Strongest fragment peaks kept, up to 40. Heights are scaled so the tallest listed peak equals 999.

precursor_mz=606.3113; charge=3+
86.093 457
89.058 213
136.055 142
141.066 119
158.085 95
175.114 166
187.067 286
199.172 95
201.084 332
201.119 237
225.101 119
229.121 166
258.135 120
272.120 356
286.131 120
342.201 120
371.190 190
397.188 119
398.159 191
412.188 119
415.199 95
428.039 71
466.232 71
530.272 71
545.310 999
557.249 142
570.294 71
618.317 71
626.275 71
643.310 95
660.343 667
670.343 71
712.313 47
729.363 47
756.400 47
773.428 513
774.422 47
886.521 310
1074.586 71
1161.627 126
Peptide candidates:
- GEVAEAVSGMLIDLQER: 99%
Elemental formula: C76H129N21O28S
Mass error: +4.6 ppm
Matched intensity: 61%
Identified fragments:
86.093 457 Imm-L/I
89.058 213 ?
136.055 142 ?
141.066 119 ?
158.085 95 ?
175.114 166 y1
187.067 286 b2
199.172 95 ?
201.084 332 ?
201.119 237 ?
225.101 119 ?
229.121 166 internal-EV
258.135 120 a3
272.120 356 ?
286.131 120 b3
342.201 120 internal-LID
371.190 190 ?
397.188 119 ?
398.159 191 ?
412.188 119 ?
415.199 95 y3-NH3
428.039 71 ?
466.232 71 ?
530.272 71 ?
545.310 999 y4
557.249 142 b6
570.294 71 ?
618.317 71 ?
626.275 71 ?
643.310 95 y5-NH3
660.343 667 y5
670.343 71 ?
712.313 47 ?
729.363 47 ?
756.400 47 y6-NH3
773.428 513 y6
774.422 47 y6 isotope
886.521 310 y7
1074.586 71 y9
1161.627 126 y10

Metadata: Phosphoproteomic-style LC-MS/MS runs of what is probably Klebsiella pneumoniae, with peptides enriched by hydroxy acid-modified metal oxide chromatography (HAMMOC). Runs include enriched samples, a precipitate fraction and a magA-labelled sample set, each in duplicate. Enzymatic digestion was performed using trypsin.